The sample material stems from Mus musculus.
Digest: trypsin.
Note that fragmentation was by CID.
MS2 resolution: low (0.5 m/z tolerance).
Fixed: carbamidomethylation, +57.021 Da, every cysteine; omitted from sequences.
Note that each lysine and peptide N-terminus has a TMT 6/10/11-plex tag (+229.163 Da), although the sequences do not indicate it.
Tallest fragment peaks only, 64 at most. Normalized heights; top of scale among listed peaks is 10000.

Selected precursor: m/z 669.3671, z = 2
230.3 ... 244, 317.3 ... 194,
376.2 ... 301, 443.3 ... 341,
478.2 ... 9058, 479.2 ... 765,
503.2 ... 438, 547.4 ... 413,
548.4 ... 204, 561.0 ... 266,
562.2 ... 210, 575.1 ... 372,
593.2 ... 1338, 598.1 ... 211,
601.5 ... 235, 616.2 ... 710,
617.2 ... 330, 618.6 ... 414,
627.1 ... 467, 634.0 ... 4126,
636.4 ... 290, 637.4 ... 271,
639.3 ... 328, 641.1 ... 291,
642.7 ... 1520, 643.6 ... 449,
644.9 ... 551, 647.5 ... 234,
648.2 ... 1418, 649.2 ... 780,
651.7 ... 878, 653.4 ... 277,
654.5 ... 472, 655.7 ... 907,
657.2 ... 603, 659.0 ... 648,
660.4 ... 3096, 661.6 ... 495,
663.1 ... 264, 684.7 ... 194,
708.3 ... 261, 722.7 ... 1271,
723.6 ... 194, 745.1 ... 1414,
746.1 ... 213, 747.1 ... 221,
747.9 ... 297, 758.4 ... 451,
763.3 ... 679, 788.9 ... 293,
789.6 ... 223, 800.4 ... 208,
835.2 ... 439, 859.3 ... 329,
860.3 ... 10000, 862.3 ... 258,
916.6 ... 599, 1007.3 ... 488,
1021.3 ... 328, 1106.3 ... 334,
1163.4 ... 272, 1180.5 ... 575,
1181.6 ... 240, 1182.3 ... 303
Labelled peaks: 376.2: a2, 478.2: y4, 479.2: y4 iso1, 503.2: b3, 593.2: y5, 616.2: b4, 617.2: b4 iso1, 660.4: p-H2O++, 745.1: b5, 746.1: b5 iso1, 835.2: y7, 860.3: b6, 1007.3: b7, 1021.3: y9, 1163.4: b9
Proposed sequence: SSVLEN(deam)FVGR (99%)
Modifications: deamidation on N6
Formula: C56[13C]4H97N14[15N]O19
Theoretical neutral mass: 1336.7190 Da
Precursor mass error: +0.5 ppm
Backbone bonds with an ion: 7 of 9
Neutral mass: 1336.720 Da